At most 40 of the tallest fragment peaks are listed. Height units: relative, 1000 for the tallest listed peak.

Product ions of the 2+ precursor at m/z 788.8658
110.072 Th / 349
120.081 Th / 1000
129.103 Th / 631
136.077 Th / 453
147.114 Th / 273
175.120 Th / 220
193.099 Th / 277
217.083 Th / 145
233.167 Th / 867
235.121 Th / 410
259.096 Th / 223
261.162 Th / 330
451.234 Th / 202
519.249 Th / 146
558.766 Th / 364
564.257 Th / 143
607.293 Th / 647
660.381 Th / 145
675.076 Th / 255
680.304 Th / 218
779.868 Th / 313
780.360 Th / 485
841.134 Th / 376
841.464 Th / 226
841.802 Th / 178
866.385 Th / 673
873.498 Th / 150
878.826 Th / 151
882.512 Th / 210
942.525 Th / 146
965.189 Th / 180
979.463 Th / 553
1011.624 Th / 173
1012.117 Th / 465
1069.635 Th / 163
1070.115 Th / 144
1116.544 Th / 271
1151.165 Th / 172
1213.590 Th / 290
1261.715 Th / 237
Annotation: 120.081 = immonium F; 866.385 = y6; 607.293 = y9²⁺; 979.463 = y7; 780.360 = precursor-NH3²⁺; 235.121 = int. PH; 558.766 = y8²⁺; 110.072 = immonium H; 779.868 = precursor-H2O²⁺; 1213.590 = y9; 1116.544 = y8; 175.120 = y1; 680.304 = y5; 451.234 = y3; 217.083 = b2
Candidate: ESFPHLWNDFER
Est. probability: 0.99
Modified residues: none
Formula: C73H97N19O21
Matched intensity: 48%
Backbone bonds with an ion: 8 of 11
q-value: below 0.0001
From protein: DNA repair protein RecO (recO, A0A8S0XDF5)
Protein positions: 77-88
Measured neutral mass: 1575.717 Da
Order not shown by the fragments: E1-S2, N8-D9, F10-E11

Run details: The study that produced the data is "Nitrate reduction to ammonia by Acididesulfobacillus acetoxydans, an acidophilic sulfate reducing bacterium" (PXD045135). Biological source: Acididesulfobacillus acetoxydans. Conditions of this sample: strain: DSM 29876; material: cells; medium: anoxic basal medium with glycerol and yeast extract; time: mid-exponential phase; treatment: nitrate as electron acceptor (20 mM nitrate). Proteolysis was carried out with trypsin. Fragmentation: HCD; instrument: Orbitrap Exploris 480.